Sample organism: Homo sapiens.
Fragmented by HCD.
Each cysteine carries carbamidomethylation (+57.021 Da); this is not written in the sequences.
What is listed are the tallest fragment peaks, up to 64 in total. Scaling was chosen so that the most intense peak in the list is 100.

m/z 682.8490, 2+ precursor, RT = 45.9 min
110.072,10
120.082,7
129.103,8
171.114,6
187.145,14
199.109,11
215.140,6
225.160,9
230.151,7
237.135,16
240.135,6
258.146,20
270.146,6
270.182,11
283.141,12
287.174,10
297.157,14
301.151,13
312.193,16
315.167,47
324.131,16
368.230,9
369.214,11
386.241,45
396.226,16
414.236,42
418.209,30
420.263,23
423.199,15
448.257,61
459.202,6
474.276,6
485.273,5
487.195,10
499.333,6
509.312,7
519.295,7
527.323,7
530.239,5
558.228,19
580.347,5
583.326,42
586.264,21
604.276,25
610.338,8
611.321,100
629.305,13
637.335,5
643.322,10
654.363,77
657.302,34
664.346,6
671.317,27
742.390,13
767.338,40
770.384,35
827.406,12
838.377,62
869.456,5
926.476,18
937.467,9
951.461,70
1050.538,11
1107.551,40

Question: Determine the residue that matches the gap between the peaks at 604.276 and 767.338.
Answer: Observed difference: 163.062. Matching residue: tyrosine (Y). Residue mass: 163.063.

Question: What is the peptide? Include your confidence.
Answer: SGIGVIAYGEHVY
Assignment confidence: 0.99

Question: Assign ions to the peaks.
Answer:
immonium H: 110.072
a3: 230.151
b3-H2O: 240.135
b3: 258.146
int(IGV): 270.182
a4: 287.174
b4-H2O: 297.157
b4: 315.167
int(GEH): 324.131
a5: 386.241
b5-H2O: 396.226
b5: 414.236
y3: 418.209
int(GEHV): 423.199
int(YGEH): 487.195
b6-H2O: 509.312
b6: 527.323
b7-H2O: 580.347
y5-H2O: 586.264
y5: 604.276
y6: 767.338
y7: 838.377
y8: 951.461
y9: 1050.538
y10: 1107.551

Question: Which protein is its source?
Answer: Kelch-like protein 10 (KLHL10, Q6JEL2), residues 471 to 483.